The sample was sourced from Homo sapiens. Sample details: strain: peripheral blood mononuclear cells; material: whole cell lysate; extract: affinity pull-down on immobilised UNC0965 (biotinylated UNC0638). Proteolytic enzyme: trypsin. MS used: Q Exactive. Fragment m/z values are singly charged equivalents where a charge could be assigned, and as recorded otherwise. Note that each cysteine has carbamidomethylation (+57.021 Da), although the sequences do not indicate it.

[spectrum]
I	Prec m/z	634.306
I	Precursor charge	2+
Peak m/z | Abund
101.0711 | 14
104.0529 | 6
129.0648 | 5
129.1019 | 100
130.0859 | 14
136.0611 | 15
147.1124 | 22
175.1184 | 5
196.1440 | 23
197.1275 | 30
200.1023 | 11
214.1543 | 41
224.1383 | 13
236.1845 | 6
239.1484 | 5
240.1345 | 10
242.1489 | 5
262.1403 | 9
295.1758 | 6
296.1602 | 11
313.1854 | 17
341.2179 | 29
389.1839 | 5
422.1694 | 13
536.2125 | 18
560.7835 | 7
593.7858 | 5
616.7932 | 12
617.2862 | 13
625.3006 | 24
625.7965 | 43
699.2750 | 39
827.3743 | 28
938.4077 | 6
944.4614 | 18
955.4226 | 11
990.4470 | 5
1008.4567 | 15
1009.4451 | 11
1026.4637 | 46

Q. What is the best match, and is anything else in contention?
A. QLAQKYNCDK [confident, 99%]

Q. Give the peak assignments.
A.
a1+: 101.0711
y1-H2O+: 129.1019
y1-NH3+: 130.0859
y1+: 147.1124
int(AQ): 200.1023
a2+: 214.1543
b2-H2O+: 224.1383
b2+: 242.1489
y2+: 262.1403
b3-H2O+: 295.1758
b3-NH3+: 296.1602
b3+: 313.1854
y3+: 422.1694
y4+: 536.2125
parent-H2O++: 625.3006
parent-NH3++: 625.7965
y5+: 699.2750
y6+: 827.3743
y7-NH3+: 938.4077
y7+: 955.4226
y8-H2O+: 1008.4567
y8-NH3+: 1009.4451
y8+: 1026.4637

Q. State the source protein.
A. Ubiquitin-ribosomal protein eL40 fusion protein (UBA52, P62987), residues 84 to 93.

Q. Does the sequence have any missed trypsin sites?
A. The enzyme failed to cut after K5, giving a count of 1.